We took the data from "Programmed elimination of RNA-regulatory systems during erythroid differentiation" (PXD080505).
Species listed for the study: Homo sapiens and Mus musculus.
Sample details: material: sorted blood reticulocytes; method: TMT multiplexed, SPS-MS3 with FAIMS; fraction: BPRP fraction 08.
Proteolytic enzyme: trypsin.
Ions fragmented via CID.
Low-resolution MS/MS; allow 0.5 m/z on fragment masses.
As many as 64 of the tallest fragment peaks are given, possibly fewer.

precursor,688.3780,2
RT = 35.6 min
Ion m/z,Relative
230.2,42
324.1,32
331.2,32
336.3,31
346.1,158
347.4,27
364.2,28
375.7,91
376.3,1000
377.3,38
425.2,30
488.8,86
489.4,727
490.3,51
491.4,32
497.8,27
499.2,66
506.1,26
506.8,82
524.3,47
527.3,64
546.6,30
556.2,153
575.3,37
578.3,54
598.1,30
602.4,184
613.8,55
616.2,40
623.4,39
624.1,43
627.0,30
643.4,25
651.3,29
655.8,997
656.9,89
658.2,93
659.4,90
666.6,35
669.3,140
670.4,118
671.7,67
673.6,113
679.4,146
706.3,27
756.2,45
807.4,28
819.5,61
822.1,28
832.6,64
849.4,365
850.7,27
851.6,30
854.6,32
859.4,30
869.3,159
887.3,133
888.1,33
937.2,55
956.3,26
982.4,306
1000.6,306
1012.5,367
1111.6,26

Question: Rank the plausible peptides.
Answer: YTVYC[Carbamidomethyl]SLIK[TMT6plex] 99%

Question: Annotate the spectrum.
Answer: 346.1 [b3-H2O], 364.2 [b3], 376.3 [y1], 377.3 [y1 13C], 489.4 [y2], 490.3 [y2 13C], 499.2 [a4], 506.8 [y6++], 527.3 [b4], 556.2 [y7++], 602.4 [y3], 669.3 [b5-H2O], 679.4 [parent-H2O++], 756.2 [b6-H2O], 849.4 [y5], 859.4 [a7], 869.3 [b7-H2O], 887.3 [b7], 982.4 [b8-H2O], 1000.6 [b8], 1012.5 [y6], 1111.6 [y7]

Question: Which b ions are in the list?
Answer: b3, b4, b7 and b8.

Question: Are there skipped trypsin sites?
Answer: No missed sites.

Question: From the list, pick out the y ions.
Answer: y1, y2, y3, y5, y6 and y7.